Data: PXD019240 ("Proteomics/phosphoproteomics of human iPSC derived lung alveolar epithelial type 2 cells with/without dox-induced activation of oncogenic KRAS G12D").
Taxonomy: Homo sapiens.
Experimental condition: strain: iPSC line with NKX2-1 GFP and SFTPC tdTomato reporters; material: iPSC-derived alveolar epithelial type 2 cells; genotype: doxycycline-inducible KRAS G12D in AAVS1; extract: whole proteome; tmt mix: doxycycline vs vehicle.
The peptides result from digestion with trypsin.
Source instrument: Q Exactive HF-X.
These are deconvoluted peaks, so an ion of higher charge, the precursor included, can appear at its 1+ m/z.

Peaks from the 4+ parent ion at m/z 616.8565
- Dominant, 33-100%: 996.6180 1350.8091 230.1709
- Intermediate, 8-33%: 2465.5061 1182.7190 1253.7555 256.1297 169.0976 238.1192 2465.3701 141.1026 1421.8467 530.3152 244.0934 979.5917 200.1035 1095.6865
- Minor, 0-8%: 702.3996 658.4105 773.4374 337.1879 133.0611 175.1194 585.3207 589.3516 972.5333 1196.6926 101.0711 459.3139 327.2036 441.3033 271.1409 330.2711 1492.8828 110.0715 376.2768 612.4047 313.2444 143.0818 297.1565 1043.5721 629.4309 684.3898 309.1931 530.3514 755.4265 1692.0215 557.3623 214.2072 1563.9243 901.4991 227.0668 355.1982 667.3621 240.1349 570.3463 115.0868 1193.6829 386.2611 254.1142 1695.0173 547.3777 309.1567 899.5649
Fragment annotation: 175.12: y1 +R | 629.43: y3 +PK[TMT6plex] | 899.56: y6 +AQA | 996.62: y7 +P | 1095.69: y8 +V | 1182.72: y9 +S | 1253.76: y10 +A | 1350.81: y11 +P | 1421.85: y12 +A | 1492.88: y13 +A | 1563.92: y14 +A | 244.09: b2 +DQ | 702.40: b4 +TK[TMT6plex] | 773.44: b5 +A | 901.50: b6 +Q | 972.53: b7 +A | 1043.57: b8 +A | 612.40: y3-NH3 | 979.59: y7-NH3 | 227.07: b2-NH3 | 684.39: b4-H2O | 755.43: b5-H2O | 115.09: internal AA-CO | 141.10: internal AP-CO | 143.08: internal AA | 169.10: internal AP | 200.10: internal AQ | 238.12: internal PAS-H2O | 240.13: internal AAP | 256.13: internal PAS | 271.14: internal AQA | 297.16: internal PAQ | 355.20: internal PASV | 441.30: internal TK[TMT6plex]-H2O | 459.31: internal TK[TMT6plex] | 530.35: internal TK[TMT6plex]A | 557.36: internal K[TMT6plex]AQ | 658.41: internal QTK[TMT6plex]A | 101.07: immonium Q | 230.17: tag ion
Proposed peptides: {"DQTK[TMT6plex]AQAAAPASVPAQAPK[TMT6plex]R": "99%"}
PTMs: a TMT 6/10/11-plex tag on K4 and a TMT 6/10/11-plex tag on K19; Elemental formula: C101[13C]8H184N30[15N]2O32; Explained intensity: 77%; Bond coverage: 14 of 19; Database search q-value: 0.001; Source protein: Large ribosomal subunit protein eL29 (RPL29, P47914); Taxon: Homo sapiens; Order not shown by the fragments: D1-Q2, T3-K4, A15-A17, P18-K19